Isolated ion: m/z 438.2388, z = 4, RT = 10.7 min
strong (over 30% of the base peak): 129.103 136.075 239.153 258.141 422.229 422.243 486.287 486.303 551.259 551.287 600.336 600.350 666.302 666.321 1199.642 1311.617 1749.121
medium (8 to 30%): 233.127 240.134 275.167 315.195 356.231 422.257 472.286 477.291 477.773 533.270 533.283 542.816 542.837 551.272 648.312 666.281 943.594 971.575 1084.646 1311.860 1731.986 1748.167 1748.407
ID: VKQKVQPYLDEFQK
Est. probability: 90%
Modified residues: none; Chemical formula: C81H128N20O23; Theoretical neutral mass: 1748.9461 Da; Mass error: -11.4 ppm; Matched intensity: 47%; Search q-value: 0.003; Species: Bos taurus; Neutral mass: 1748.926 Da; Residues whose order the peaks leave open: V1-Q3, K4-Y8, Q13-K14
Interpreted peaks:
ion	m/z
y1-H2O	129.103
imm Y	136.075
y2-NH3	258.141
y2	275.167
b3	356.231
y3	422.243
b8-H2O²⁺	477.291
b8-NH3²⁺	477.773
b8²⁺	486.287
y4-H2O	533.270
b9²⁺	542.837
y4	551.287
b10²⁺	600.336
y5	666.302
b8	971.575
b9	1084.646

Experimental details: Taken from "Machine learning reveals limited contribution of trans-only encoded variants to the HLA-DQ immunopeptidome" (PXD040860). The sample material stems from Homo sapiens. Recorded for this sample: run type: fraction series; strain: IHW09004; material: HLA-homozygous B lymphoblastoid cells; medium: RPMI with 15% fetal bovine serum and sodium pyruvate; extract: HLA-DQ-bound peptides (SPVL3 antibody affinity eluate); fraction: RP-HPLC fraction 20. Proteolytic digestion was not part of the sample preparation. These spectra were measured on TripleTOF 5600.